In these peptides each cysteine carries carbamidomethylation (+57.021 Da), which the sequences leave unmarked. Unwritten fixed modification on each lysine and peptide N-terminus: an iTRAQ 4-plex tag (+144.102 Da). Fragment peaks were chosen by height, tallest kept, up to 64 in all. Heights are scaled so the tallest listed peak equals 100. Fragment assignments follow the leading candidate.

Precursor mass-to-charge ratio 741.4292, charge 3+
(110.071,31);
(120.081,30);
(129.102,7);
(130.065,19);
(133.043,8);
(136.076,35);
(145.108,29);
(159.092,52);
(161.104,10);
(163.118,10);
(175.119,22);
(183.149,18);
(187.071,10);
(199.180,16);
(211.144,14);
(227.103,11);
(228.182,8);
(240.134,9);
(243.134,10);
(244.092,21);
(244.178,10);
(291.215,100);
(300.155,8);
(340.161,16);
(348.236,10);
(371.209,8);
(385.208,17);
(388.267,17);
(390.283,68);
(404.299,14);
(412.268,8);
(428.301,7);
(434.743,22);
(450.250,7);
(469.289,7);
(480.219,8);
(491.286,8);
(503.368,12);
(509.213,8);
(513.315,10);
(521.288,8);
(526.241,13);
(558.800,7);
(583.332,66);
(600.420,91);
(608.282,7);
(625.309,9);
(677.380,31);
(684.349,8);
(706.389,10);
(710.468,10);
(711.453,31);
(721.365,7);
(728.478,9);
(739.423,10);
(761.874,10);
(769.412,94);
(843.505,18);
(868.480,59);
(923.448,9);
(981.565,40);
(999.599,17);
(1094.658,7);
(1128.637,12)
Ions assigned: 291.215 = y1 +K | 390.283 = y2 +V | 503.368 = y3 +I | 600.420 = y4 +P | 728.478 = y5 +Q | 843.505 = y6 +D | 999.599 = y8 +GV | 1128.637 = y9 +E | 244.178 = b1 +V | 412.268 = b3 +PA | 469.289 = b4 +G | 583.332 = b5 +N | 769.412 = b6 +W | 868.480 = b7 +V | 981.565 = b8 +L | 1094.658 = b9 +I | 711.453 = y5-NH3 | 183.149 = internal PI-CO | 187.071 = internal EG | 211.144 = internal PI | 243.134 = internal IE | 244.092 = internal DQ | 300.155 = internal IEG | 340.161 = internal PAGN | 526.241 = internal PAGNW | 625.309 = internal PAGNWV | 159.092 = imm W | 145.108 = intact tag
Best candidate: VPAGNWVLIEGVDQPIVK
How sure: 0.99
Modified residues: only the fixed ones
Mass error: -2.5 ppm
Cleavages seen: 15 of 17
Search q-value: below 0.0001
Source protein: 116 kDa U5 small nuclear ribonucleoprotein component (Eftud2, O08810)
Measured neutral mass: 2221.266 Da
Order not fixed by the main ion series: P2-A3, G11-V12

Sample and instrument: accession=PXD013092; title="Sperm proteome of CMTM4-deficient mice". The sample originates from Mus musculus. Conditions of this sample: material: sperm; itraq mix: Cmtm4 knockout and wild type. Protease for the digest: trypsin. Which instrument? Q Exactive.